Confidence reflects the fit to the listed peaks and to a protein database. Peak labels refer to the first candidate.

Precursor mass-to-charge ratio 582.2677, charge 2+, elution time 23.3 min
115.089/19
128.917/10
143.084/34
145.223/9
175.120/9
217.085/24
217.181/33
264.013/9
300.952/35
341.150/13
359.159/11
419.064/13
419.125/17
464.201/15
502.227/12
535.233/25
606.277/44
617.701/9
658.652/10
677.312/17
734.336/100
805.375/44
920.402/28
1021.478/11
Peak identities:
| m/z | ion |
|---|---|
| 175.120 | y1 |
| 464.201 | y3 |
| 535.233 | y4 |
| 606.277 | y5 |
| 677.312 | y6 |
| 734.336 | y7 |
| 805.375 | y8 |
| 920.402 | y9 |
| 143.084 | b2 |
| 359.159 | b4 |
| 502.227 | y10-H2O 2+ |
| 341.150 | b4-H2O |
| 115.089 | a2 |
| 217.085 | internal TD |
Proposed peptides:
1. AATDAGAAAC(cam)ER (confident, 99%)
Modified residues: carbamidomethylation on C10
Molecular formula: C44H74N16O19S
Mass error: +14.7 ppm
Explained intensity: 72%
Backbone bonds with an ion: 9 of 11
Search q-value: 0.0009
Species: Brochothrix thermosphacta
Stretches of unproven order: C10-E11

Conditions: Recorded for this sample: material: bacterial cells; medium: meat simulation medium; time: exponential growth phase. For digestion, trypsin was used. How were the spectra acquired? On Q Exactive HF-X, using HCD.